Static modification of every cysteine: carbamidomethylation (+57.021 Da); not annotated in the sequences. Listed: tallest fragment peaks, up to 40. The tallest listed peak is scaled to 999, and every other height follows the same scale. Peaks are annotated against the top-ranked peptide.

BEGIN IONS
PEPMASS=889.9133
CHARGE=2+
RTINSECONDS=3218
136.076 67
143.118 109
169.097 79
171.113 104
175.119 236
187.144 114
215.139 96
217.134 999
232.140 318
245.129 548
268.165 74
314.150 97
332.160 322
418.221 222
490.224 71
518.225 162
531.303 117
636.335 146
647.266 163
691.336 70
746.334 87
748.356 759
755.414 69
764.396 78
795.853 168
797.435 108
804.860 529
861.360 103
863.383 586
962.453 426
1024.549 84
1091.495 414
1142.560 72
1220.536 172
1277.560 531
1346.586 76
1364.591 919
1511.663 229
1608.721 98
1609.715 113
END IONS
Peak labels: 175.119 = y1 +R, 232.140 = y2 +G, 418.221 = y3 +W, 531.303 = y4 +L, 691.336 = y5 +C, 748.356 = y6 +G, 863.383 = y7 +D, 962.453 = y8 +V, 1091.495 = y9 +E, 1220.536 = y10 +E, 1277.560 = y11 +G, 1364.591 = y12 +S, 1511.663 = y13 +F, 1608.721 = y14 +P, 804.860 = y14(2+), 171.113 = b2 +VA, 268.165 = b3 +P, 1346.586 = y12-18, 795.853 = y14-18(2+), 143.118 = a2, 169.097 = int(AP), 217.134 = int(PF-28), 245.129 = int(PF), 314.150 = int(PFS-18), 332.160 = int(PFS), 518.225 = int(PFSGE), 647.266 = int(PFSGEE), 1609.715 = y14 isotope
Top candidate: VAPFSGEEVDGCLWGR
P(correct): 99%
Modifications: only the fixed ones
Elemental formula: C78H115N21O25S
Error: +1.5 ppm
Explained intensity: 89%
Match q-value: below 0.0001
Protein's organism: Frankia alni

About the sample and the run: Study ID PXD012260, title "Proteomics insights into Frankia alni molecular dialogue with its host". Biological source: Frankia alni ACN14a. Sample conditions: strain: ACN14a. Cleaved with trypsin. MS used: Q Exactive.